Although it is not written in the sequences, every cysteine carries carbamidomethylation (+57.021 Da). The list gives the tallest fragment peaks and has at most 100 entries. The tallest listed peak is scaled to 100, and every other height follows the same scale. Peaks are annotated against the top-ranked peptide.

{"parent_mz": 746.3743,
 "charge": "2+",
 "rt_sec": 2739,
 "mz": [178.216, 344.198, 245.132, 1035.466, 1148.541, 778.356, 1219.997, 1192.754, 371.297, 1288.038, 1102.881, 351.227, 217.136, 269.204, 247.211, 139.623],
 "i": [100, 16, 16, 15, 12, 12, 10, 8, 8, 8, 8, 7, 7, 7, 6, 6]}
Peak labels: a_2 (217.14) | b_2 (245.13) | b_3 (344.20) | y_5 (778.36) | y_7 (1035.47) | y_8 (1148.54)
Matches:
- MLVIEQCK(+114.04)NSR (confidence 90%)
Modified residues: a diglycine remnant of ubiquitin on K8
Elemental formula: C60H106N20O20S2
Calculated mass: 1490.7334 Da
Mass error: +0.5 ppm
Explained intensity: 32%
Backbone bonds with an ion: 4 of 10
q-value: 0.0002
Protein match: T-complex protein 1 subunit epsilon (CCT5, P48643)
Observed mass: 1490.734 Da

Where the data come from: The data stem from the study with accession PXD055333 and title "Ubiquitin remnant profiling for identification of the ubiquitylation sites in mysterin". The sample was sourced from Homo sapiens. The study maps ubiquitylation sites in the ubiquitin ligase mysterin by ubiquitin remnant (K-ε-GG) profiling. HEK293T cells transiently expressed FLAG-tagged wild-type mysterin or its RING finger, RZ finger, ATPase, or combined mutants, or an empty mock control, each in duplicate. Sample conditions: strain: HEK293T; material: cells; extract: K-ε-GG ubiquitin remnant peptide enrichment. Enzymatic digestion was performed using trypsin. Precursors were fragmented using HCD; instrument: Orbitrap Fusion Lumos.